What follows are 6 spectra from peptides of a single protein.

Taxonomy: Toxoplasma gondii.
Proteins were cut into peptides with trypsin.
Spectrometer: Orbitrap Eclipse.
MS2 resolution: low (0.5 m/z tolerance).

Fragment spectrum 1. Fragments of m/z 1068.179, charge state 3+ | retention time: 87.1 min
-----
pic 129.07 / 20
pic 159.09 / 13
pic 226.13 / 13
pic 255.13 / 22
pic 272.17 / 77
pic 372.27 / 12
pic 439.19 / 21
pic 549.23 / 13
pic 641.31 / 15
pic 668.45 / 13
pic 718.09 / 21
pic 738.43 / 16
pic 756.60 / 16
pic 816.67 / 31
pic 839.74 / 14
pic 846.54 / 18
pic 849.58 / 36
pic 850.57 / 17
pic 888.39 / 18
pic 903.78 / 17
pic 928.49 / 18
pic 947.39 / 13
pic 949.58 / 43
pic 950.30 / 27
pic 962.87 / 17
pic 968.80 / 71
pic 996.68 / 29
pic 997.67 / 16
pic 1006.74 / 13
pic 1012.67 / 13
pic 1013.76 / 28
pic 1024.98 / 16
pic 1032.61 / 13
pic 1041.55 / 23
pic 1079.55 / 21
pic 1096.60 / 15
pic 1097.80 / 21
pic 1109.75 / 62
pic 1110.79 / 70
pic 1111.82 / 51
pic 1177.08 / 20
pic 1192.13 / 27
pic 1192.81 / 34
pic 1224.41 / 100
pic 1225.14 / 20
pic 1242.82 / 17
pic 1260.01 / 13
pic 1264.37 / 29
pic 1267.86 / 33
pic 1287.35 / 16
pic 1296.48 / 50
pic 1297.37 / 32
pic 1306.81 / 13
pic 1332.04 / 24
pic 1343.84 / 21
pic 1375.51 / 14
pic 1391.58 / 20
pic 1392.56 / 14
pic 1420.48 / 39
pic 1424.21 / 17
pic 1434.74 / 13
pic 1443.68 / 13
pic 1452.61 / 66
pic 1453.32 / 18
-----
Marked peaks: 272.17 y2, 849.58 y7, 996.68 y8, 1306.81 y10, 1434.74 y11, 718.09 y11^2+, 846.54 y13^2+, 1110.79 y18^2+, 1224.41 y20^2+, 816.67 y20^3+, 1267.86 y21^2+, 1296.48 y22^2+, 1332.04 y23^2+, 888.39 y23^3+, 1375.51 y24^2+, 1452.61 y26^2+, 968.80 y26^3+, 1287.35 y22-18^2+, 738.43 b8-18, 756.60 b15^2+ or b8, 159.09 imm(W), 850.57 y7 M+1, 997.67 y8 M+1
Shortlist:
  WIGPSAGSPEGLEDDKEKYM[Oxidation]FPSVFFPR [0.99]

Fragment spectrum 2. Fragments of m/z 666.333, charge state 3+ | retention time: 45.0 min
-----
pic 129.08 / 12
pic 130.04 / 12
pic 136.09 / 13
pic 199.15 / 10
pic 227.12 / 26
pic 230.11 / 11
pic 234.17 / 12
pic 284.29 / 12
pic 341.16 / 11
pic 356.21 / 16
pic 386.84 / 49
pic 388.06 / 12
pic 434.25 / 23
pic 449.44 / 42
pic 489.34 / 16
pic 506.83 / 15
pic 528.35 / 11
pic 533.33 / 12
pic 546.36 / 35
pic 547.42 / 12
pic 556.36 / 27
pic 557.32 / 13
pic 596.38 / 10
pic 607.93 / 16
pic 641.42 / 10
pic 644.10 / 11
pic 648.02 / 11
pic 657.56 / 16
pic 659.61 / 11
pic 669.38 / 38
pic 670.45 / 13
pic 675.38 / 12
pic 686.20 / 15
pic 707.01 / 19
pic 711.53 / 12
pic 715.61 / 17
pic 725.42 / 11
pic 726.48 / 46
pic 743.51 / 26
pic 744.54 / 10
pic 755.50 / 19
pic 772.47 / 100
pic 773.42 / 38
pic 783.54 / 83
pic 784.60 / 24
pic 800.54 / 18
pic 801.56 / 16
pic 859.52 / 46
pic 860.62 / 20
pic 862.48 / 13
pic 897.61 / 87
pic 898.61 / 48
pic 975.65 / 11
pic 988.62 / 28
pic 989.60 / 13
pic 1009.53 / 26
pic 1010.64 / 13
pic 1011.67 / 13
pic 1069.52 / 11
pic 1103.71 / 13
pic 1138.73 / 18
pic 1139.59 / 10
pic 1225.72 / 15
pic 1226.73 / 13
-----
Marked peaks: 489.34 y5, 546.36 y6, 675.38 y7, 772.47 y8, 386.84 y8^2+, 859.52 y9, 988.62 y10, 607.93 y12^2+, 556.36 b5, 669.38 b6, 783.54 b8, 1009.53 b10, 1138.73 b11, 1225.72 b12, 862.48 b9-18, 641.42 a6, 528.35 y6-18 or a5, 726.48 b7 or b14^2+, 547.42 y6 M+1, 557.32 b5 M+1, 670.45 b6 M+1, 773.42 y8 M+1, 784.60 b8 M+1, 860.62 y9 M+1, 989.60 y10 M+1, 1010.64 b10 M+1, 1139.59 b11 M+1, 1226.73 b12 M+1
Shortlist:
  RAAAWLGGPEESPEGTGVGR [0.99]

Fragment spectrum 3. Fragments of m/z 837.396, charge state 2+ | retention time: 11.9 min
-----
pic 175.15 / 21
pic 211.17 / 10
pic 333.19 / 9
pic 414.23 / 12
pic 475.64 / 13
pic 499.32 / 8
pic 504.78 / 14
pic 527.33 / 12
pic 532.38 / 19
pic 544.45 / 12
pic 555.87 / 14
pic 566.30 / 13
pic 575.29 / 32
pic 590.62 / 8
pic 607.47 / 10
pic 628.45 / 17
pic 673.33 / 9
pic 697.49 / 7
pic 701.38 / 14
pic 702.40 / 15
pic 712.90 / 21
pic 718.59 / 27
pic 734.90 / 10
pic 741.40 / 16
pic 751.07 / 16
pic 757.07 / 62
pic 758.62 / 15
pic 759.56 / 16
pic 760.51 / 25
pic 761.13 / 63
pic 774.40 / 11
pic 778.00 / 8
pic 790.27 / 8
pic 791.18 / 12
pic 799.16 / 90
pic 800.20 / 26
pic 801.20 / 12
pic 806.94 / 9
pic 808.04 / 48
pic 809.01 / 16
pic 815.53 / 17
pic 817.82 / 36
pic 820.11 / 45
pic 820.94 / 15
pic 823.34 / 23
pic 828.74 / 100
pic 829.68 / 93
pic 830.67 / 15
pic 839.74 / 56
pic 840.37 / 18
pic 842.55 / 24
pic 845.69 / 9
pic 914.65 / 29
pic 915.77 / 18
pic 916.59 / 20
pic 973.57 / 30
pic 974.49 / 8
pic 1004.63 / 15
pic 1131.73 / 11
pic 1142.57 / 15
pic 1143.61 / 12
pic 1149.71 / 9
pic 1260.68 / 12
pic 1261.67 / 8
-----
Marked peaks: 175.15 y1, 333.19 y3, 532.38 y5, 973.57 y9, 1260.68 y12, 414.23 b4, 701.38 b7, 916.59 b9, 1142.57 b11, 607.47 b12^2+, 741.40 y7-17, 544.45 a6, 673.33 a7, 828.74 p-18^2+, 974.49 y9 M+1, 1143.61 b11 M+1, 1261.67 y12 M+1
Shortlist:
  GRAETGEQSPEAQSAR [0.99]

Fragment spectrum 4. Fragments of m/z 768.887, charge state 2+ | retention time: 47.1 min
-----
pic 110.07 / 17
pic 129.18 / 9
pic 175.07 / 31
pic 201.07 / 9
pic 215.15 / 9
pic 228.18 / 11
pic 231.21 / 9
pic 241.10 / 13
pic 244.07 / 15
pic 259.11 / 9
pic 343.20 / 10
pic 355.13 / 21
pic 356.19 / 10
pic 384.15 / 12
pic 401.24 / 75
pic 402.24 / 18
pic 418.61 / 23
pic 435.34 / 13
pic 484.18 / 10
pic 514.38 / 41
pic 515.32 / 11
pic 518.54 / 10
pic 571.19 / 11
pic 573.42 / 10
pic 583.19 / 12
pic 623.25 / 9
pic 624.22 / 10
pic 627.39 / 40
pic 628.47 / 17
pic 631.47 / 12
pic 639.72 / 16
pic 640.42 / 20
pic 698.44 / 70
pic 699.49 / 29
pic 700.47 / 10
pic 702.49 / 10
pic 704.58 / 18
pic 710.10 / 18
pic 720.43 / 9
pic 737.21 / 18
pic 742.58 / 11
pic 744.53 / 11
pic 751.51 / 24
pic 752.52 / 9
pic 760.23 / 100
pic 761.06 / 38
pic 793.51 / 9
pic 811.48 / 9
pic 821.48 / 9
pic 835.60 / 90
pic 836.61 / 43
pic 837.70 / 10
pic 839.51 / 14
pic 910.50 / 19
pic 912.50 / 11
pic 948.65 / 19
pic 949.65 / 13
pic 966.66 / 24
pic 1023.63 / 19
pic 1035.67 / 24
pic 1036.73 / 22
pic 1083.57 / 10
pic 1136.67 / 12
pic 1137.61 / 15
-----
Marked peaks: 175.07 y1, 401.24 y3, 514.38 y4, 627.39 y5, 698.44 y6, 835.60 y7, 948.65 y8, 1035.67 y9, 518.54 y9^2+, 704.58 y12^2+, 259.11 b2, 702.49 b6, 839.51 b7, 910.50 b8, 1023.63 b9, 1136.67 b10, 241.10 b2-18, 355.13 b3-18, 484.18 b4-18, 571.19 b5-18, 821.48 b7-18, 231.21 a2, 811.48 a7, 760.23 p-18^2+, 110.07 imm(H), 402.24 y3 M+1, 515.32 y4 M+1, 628.47 y5 M+1, 699.49 y6 M+1, 836.61 y7 M+1, 949.65 y8 M+1
Shortlist:
  EENESLHALLPER [0.99]

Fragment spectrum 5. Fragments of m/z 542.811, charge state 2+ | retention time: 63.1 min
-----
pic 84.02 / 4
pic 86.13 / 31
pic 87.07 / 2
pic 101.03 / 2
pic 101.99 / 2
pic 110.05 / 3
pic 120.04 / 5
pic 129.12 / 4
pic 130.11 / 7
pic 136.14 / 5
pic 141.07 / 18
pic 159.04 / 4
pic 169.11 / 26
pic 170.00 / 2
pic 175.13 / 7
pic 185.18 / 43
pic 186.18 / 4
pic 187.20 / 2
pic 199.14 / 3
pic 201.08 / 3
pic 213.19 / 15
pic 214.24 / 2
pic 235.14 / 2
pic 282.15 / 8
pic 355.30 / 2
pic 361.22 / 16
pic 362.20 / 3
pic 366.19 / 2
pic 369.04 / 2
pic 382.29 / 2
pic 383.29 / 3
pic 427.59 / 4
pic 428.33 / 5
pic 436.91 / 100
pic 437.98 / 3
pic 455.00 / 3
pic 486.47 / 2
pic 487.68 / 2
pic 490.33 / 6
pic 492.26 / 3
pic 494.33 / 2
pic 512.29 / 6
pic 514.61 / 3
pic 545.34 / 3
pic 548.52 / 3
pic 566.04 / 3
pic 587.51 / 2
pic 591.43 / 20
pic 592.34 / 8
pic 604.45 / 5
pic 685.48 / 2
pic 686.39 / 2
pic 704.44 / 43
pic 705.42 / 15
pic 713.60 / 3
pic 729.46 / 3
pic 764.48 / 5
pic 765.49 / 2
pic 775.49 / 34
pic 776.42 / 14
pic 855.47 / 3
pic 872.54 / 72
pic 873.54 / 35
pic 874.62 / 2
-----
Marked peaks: 175.13 y1, 361.22 y2, 490.33 y3, 591.43 y4, 704.44 y5, 775.49 y6, 872.54 y7, 436.91 y7^2+, 213.19 b2, 494.33 b5, 686.39 y5-18, 855.47 y7-17, 185.18 a2, 282.15 a3, 362.20 y2 M+1, 592.34 y4 M+1, 705.42 y5 M+1, 776.42 y6 M+1, 873.54 y7 M+1
Shortlist:
  IVPALTEWR [0.99]

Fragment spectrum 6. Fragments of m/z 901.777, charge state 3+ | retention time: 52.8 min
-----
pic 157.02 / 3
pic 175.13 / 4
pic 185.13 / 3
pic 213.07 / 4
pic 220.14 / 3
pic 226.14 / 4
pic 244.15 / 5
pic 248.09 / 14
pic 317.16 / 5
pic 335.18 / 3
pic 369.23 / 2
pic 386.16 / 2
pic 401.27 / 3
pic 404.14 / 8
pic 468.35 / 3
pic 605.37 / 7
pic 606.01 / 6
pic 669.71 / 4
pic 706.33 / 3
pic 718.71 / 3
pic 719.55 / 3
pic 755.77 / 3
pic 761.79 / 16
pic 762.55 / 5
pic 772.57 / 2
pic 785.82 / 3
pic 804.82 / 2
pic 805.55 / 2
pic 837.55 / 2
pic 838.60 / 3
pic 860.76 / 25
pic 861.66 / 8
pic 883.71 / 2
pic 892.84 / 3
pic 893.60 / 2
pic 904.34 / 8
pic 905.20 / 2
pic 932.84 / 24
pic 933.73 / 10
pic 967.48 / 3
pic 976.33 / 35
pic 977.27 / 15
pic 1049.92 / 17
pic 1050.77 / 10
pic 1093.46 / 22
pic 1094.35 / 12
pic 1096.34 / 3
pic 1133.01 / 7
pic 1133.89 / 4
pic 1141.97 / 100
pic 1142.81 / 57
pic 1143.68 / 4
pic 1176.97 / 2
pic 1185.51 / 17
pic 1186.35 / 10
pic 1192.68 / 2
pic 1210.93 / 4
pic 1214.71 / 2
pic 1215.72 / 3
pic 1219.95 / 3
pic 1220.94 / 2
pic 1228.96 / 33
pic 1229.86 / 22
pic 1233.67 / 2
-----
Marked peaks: 175.13 y1, 883.71 y8, 605.37 y11^2+, 904.34 y17^2+, 932.84 y18^2+, 976.33 y19^2+, 1049.92 y20^2+, 1093.46 y21^2+, 1141.97 y22^2+, 761.79 y22^3+, 1185.51 y23^2+, 1228.96 y24^2+, 248.09 b2, 335.18 b3, 468.35 y4-17, 1192.68 y11-17, 317.16 b3-18, 404.14 b4-18, 220.14 a2, 860.76 y16^2+ or b17^2+
Shortlist:
  SC[Carbamidomethyl]SSPSFSGSPSVVQPQTSTPLPGRR [0.99]

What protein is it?
Uncharacterized protein (TGME49_220370, S8F8Q9).

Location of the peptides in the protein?
SCSSPSFSGSPSVVQPQTSTPLPGRR (407-432), WIGPSAGSPEGLEDDKEKYMFPSVFFPR (477-504), IVPALTEWR (636-644), EENESLHALLPER (698-710), RAAAWLGGPEESPEGTGVGR (962-981), GRAETGEQSPEAQSAR (1124-1139).

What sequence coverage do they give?
9%, that is 112 of 1207 residues.